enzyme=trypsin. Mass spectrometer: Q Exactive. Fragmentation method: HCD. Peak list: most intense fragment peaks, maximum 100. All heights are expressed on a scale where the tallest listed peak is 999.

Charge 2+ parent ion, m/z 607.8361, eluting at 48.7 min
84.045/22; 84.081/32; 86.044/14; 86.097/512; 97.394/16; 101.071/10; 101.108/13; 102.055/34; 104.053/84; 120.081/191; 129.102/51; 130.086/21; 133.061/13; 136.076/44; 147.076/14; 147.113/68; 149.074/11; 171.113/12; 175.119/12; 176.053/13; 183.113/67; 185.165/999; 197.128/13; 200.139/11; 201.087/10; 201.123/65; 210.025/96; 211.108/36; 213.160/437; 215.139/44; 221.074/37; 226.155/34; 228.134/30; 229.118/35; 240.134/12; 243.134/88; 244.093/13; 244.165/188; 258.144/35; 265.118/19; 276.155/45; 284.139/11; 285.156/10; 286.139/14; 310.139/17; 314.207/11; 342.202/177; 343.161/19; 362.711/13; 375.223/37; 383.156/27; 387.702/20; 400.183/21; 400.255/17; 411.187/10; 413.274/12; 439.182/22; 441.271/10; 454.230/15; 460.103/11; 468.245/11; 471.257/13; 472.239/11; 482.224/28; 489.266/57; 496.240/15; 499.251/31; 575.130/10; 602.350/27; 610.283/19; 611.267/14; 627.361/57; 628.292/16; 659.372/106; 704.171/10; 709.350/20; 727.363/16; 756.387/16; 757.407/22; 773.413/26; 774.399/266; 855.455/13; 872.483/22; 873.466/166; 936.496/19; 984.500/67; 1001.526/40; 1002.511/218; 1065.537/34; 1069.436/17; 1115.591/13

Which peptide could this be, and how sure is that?
VIEVN(deam)GLNVEK, 0.99

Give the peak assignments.
185.165 = a2, 86.097 = imm L/I, 213.160 = b2, 774.399 = y7, 1002.511 = y9, 342.202 = b3, 873.466 = y8, 659.372 = y6, 243.134 = IE internal, 147.113 = y1, 984.500 = y9-18, 201.123 = EV-28 internal, 489.266 = y4, 129.102 = y1-18, 276.155 = y2, 215.139 = IE-28 internal, 375.223 = y3, 211.108 = EV-18 internal, 258.144 = y2-18, 229.118 = EV internal, 102.055 = imm E, 84.081 = imm K-17, 228.134 = LN internal, 602.350 = y5, 84.045 = imm E-18, 130.086 = y1-17, 400.183 = N(deam)GLN internal, 387.702 = y7^2+, 343.161 = NVE internal, 756.387 = y7-18, 286.139 = N(deam)GL internal, 855.455 = y8-18, 471.257 = y4-18, 101.108 = imm K, 1115.591 = y10, 171.113 = GL internal, 413.274 = a4, 314.207 = a3, 472.239 = y4-17, 200.139 = LN-28 internal, 285.156 = GLN internal, 441.271 = b4